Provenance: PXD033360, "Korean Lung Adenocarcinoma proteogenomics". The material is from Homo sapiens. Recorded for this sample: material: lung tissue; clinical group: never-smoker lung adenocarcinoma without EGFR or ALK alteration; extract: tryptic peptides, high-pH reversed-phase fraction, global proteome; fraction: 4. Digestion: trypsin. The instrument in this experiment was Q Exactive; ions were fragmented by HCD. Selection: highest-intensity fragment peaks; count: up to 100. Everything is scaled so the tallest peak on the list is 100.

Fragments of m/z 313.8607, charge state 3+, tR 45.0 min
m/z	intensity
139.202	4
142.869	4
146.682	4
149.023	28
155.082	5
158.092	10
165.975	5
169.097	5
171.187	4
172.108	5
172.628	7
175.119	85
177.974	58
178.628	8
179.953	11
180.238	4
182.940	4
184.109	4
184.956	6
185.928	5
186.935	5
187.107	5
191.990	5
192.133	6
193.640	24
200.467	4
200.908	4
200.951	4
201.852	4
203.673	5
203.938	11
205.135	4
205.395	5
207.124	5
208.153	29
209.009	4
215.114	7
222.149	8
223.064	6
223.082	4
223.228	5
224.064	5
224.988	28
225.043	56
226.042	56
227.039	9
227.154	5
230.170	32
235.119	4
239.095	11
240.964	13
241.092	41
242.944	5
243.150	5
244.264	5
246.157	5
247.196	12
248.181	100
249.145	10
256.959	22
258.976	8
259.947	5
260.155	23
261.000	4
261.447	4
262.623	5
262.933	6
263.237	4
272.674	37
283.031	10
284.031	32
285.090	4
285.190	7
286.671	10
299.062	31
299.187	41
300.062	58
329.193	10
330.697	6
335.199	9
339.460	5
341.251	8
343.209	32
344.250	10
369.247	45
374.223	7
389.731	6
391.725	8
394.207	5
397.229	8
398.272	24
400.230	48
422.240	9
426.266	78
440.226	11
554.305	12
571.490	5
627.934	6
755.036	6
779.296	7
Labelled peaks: 175.119 y1 | 246.157 y2 | 343.209 y3 | 172.108 y3^2 | 400.230 y4 | 249.145 y5^2 | 554.305 y6 | 193.640 b1^2 | 222.149 b2^2 | 299.187 b4^2 | 158.092 y1-17 | 426.266 b2-17 | 374.223 b6-18^2 | 230.170 cleaved tag
Best candidate: [TMT6plex]-RGPGPAR
Confidence: high
Modified residues: a TMT 6/10/11-plex tag on the N-terminus
Elemental formula: C37[13C]4H71N14[15N]O10
Theoretical neutral mass: 938.5613 Da
Precursor mass error: -1.1 ppm
Matched intensity: 26%
Cleavages seen: 6 of 6
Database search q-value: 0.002
Order not fixed by the main ion series: none